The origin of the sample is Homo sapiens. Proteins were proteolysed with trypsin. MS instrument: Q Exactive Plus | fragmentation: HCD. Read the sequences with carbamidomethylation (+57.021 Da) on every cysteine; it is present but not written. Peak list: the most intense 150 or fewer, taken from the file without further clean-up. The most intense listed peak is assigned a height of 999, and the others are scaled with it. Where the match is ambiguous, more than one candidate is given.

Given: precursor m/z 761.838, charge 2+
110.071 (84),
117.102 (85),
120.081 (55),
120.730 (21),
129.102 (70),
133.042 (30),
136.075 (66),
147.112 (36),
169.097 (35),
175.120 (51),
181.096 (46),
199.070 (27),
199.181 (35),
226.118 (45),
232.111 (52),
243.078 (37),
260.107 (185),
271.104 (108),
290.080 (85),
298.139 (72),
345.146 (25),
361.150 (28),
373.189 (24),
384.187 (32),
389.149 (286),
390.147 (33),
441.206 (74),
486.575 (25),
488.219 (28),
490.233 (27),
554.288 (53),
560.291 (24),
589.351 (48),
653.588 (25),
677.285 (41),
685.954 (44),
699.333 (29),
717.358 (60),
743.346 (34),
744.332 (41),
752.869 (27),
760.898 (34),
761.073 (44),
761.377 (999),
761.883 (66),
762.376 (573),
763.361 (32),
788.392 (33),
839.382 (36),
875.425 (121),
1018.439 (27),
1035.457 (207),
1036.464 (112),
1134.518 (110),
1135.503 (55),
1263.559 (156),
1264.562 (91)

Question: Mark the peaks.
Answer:
m/z 271.10: y2 +HD
m/z 384.19: y3 +L
m/z 441.21: y4 +G
m/z 554.29: y5 +L
m/z 717.36: y6 +Y
m/z 788.39: y7 +A
m/z 875.43: y8 +S
m/z 1035.46: y9 +C
m/z 1134.52: y10 +V
m/z 1263.56: y11 +E
m/z 260.11: b2 +VC
m/z 389.15: b3 +E
m/z 488.22: b4 +V
m/z 699.33: y6-18
m/z 232.11: a2
m/z 361.15: a3
m/z 290.08: CE internal
m/z 110.07: immonium H
m/z 133.04: immonium C(cam)
m/z 136.08: immonium Y
m/z 1036.46: y9 iso1
m/z 1264.56: y11 iso1

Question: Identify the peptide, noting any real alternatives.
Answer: VCEVCSAYLGLHD
Probability: 99%
Close rivals: none in contention

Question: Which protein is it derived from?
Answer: Putative RNA-binding protein Luc7-like 1 (LUC7L, Q9NQ29), residues 189 to 201 (not unique: other genes encoding it, 1).

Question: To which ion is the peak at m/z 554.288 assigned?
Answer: Identity of m/z 554.288: y5 - the last 5 residues (LGLHD), charge 1+.